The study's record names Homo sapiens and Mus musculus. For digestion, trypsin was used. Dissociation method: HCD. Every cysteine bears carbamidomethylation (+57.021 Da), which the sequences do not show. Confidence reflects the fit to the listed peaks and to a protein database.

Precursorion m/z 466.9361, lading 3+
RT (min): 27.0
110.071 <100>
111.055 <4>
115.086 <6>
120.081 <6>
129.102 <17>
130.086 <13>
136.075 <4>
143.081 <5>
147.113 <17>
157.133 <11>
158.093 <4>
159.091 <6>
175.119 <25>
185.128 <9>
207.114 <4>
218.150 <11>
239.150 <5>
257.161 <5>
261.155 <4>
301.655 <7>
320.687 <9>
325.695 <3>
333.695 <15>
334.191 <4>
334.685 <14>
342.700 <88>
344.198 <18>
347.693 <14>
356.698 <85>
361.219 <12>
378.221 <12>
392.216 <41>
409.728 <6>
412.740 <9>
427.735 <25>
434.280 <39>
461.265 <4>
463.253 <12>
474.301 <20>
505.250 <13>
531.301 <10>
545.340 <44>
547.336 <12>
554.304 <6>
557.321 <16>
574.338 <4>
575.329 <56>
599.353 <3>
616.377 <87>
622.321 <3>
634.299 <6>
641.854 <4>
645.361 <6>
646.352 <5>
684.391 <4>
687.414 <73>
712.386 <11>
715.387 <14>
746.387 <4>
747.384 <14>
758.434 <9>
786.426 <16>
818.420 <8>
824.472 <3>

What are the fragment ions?
175.119 y_1 +R, 361.219 y_3 +SV, 474.301 y_4 +L, 545.340 y_5 +A, 616.377 y_6 +A, 687.414 y_7 +A, 824.472 y_8 +H, 412.740 y_8++, 575.329 b_5, 712.386 b_6 +H, 356.698 b_6++, 392.216 b_7++ +A, 427.735 b_8++ +A, 463.253 b_9++ +A, 158.093 y_1-NH3, 257.161 y_2-NH3, 599.353 y_6-NH3, 641.854 y_12-NH3++, 239.150 b_2-NH3, 120.081 b_2-NH3++, 557.321 b_5-H2O, 347.693 b_6-H2O++, 554.304 b_11-H2O++, 547.336 a_5, 684.391 a_6, 461.265 parent-NH3+++, 115.086 internal AA-CO, 143.081 internal AA, 157.133 internal AL-CO, 185.128 internal AL, 110.071 imm H

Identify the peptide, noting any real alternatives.
VRFATHAAALSVR [0.99]

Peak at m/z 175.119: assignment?
Identity of m/z 175.119: y_1 - the last residue (R), charge 1+.